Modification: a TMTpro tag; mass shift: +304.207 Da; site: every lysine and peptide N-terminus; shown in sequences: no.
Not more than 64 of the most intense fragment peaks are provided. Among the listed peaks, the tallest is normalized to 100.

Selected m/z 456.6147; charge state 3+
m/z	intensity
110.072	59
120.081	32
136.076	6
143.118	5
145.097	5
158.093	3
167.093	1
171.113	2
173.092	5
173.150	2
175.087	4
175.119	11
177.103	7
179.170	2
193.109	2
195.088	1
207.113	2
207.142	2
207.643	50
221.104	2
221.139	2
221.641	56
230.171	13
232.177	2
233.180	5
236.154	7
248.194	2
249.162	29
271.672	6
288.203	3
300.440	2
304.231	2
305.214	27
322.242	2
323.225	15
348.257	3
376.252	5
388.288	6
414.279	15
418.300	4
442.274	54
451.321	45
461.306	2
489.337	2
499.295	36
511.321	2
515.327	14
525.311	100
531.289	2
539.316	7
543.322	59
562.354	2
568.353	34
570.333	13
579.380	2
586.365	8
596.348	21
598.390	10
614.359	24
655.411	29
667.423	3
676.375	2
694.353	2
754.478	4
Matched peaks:
y1 +K 451.321
y2 +F 598.390
y3 +G 655.411
y4 +V 754.478
b1 +H 442.274
b1^2 221.641
b2 +T 543.322
b3 +A 614.359
b2-18 525.311
b3-18 596.348
a1 414.279
a2 515.327
a3 586.365
internal AV-28 143.118
internal TA-28 145.097
internal AV 171.113
internal TA 173.092
immonium H 110.072
immonium F 120.081
intact tag 305.214
Leading candidate: HTAVGFK (secure)
Formula: C51[13C]14H104N12[15N]4O15
Calculated monoisotopic mass: 1366.8218 Da
Share of listed intensity explained: 65%
Cleavages seen: 6 of 6
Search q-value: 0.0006
Precursor neutral mass: 1366.822 Da
Peptide ends: one end was not made by the enzyme

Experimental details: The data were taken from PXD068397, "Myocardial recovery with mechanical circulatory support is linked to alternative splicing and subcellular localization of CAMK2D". Taxonomy: Homo sapiens. Heart tissue reduced/alkylated (TCEP, chloroacetamide), SP3 Lys-C/trypsin digestion, TiO2 then Fe-NTA phosphopeptide enrichment, TMTpro labelling, high-pH reversed-phase fractionation into 12 fractions, nanoLC C18 on Q Exactive HF-X, DDA top15 HCD. Cleaved with trypsin. The mass spectrometer was Q Exactive HF-X. Processing: isotope clusters collapsed and converted to charge 1; other peaks left as measured.